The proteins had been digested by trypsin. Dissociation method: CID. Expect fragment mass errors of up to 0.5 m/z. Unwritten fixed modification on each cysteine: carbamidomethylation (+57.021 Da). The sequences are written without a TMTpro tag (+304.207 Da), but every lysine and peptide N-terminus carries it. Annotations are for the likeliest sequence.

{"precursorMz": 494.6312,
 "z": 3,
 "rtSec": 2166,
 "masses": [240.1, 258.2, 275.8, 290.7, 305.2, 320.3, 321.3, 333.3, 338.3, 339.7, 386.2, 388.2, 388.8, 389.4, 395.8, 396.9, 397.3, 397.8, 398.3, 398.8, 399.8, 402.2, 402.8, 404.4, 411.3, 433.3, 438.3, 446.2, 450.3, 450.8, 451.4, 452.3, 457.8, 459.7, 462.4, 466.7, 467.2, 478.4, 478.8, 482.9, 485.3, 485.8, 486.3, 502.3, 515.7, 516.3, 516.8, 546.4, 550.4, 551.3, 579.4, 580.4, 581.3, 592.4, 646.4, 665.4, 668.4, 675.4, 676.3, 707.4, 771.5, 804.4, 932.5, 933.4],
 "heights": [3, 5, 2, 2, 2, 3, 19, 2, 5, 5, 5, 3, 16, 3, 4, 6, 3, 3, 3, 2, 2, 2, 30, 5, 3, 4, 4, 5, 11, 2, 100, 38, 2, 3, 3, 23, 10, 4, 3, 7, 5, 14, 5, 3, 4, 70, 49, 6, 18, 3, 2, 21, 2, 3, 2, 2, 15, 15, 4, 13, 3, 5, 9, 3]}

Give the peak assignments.
451.4 = y1; 550.4 = y2; 404.4 = y4 2+; 546.4 = b2; 675.4 = b3; 804.4 = b4; 402.8 = b4 2+; 932.5 = b5; 466.7 = b5 2+; 516.3 = b6 2+; 452.3 = y1 13C; 551.3 = y2 13C; 676.3 = b3 13C; 933.4 = b5 13C

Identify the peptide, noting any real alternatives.
QLEEQVK [firm]

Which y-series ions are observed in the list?
y1, y2 and y4.

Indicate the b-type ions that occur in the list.
b2, b3, b4, b5 and b6.

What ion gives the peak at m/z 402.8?
m/z 402.8 is identified as b4 2+, representing the first 4 residues (QLEE), charge 2+.

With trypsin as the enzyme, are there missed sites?
There are none.